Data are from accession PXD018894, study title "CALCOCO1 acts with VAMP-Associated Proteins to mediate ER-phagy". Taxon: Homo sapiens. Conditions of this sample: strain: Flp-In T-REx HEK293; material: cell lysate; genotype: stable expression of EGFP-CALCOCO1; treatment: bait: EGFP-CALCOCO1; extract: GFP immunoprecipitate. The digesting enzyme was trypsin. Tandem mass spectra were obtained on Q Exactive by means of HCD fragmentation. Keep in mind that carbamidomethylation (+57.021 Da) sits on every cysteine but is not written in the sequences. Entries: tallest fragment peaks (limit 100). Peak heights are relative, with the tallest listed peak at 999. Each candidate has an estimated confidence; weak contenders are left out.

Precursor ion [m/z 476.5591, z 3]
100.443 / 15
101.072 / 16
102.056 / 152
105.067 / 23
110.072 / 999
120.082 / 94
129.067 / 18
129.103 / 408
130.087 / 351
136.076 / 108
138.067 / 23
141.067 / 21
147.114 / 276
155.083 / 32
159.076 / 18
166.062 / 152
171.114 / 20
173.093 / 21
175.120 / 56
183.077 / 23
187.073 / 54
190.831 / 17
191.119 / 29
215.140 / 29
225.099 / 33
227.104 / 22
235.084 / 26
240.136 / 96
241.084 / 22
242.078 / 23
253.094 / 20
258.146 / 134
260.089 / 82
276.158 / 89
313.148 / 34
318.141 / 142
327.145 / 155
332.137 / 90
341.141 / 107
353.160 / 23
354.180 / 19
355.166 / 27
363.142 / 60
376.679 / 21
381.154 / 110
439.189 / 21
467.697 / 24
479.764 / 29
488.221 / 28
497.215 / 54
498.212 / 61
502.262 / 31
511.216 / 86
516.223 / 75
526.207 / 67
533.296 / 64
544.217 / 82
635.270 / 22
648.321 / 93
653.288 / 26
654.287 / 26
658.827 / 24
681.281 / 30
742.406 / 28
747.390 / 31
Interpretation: (fo)-HSQYHVDGSLEK [80%] or HS(fo)QYHVDGSLEK [5%]
Positional isomers that this scan does not fully resolve.
Protein match: Serine/threonine-protein phosphatase PGAM5, mitochondrial (PGAM5, Q96HS1) | Protein positions: 105-116
Peak assignments for the leading candidate: 147.114 = y1, 276.158 = y2, 533.296 = y5, 648.321 = y6, 747.390 = y7, 166.062 = b1, 253.094 = b2, 381.154 = b3, 544.217 = b4, 681.281 = b5, 341.141 = b5²⁺, 129.103 = y1-H2O, 130.087 = y1-NH3, 258.146 = y2-H2O, 235.084 = b2-H2O, 363.142 = b3-H2O, 526.207 = b4-H2O, 332.137 = b5-H2O²⁺, 439.189 = b7-H2O²⁺, 467.697 = b8-H2O²⁺, 511.216 = b9-H2O²⁺, 138.067 = a1, 225.099 = a2, 353.160 = a3, 516.223 = a4, 653.288 = a5, 242.078 = int(DGS-H2O), 260.089 = int(DGS), 101.072 = immonium Q, 102.056 = immonium E, 110.072 = immonium H, 136.076 = immonium Y